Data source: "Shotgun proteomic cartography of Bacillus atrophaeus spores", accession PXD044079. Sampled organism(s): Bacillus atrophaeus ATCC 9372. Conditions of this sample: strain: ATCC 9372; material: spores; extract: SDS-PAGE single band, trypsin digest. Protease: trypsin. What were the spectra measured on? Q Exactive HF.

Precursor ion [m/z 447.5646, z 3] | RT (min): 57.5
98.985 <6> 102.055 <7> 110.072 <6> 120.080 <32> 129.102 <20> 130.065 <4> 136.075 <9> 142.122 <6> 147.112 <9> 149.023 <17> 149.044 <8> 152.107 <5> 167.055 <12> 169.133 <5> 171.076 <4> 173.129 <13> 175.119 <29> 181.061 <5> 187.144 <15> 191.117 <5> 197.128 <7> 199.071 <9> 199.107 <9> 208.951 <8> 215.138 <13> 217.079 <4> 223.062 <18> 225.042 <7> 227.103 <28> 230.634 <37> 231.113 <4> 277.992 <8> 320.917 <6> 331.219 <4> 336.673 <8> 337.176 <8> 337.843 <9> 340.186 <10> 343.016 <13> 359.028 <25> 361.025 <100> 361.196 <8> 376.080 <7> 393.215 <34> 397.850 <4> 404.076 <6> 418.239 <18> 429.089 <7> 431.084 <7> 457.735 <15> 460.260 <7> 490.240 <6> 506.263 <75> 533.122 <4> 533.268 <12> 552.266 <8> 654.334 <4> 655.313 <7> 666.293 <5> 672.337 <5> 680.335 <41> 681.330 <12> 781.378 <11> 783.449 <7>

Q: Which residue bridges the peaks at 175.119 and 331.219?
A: A gap of 156.100 fits arginine (R), residue mass 156.101.

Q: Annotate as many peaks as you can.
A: 506.263 is y8^2+ | 230.634 is y3^2+ | 393.215 is y6^2+ | 175.119 is y1 | 457.735 is y7^2+ | 340.186 is int IPE | 199.071 is b2-18 | 337.843 is y8^3+ | 336.673 is y5^2+ | 552.266 is int PELPD | 102.055 is a1 | 655.313 is y5-17 | 460.260 is y3 | 672.337 is y5 | 217.079 is b2 | 654.334 is y5-18 | 331.219 is y2

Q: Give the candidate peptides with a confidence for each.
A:
* ESIPELPDERR (prob. 99%)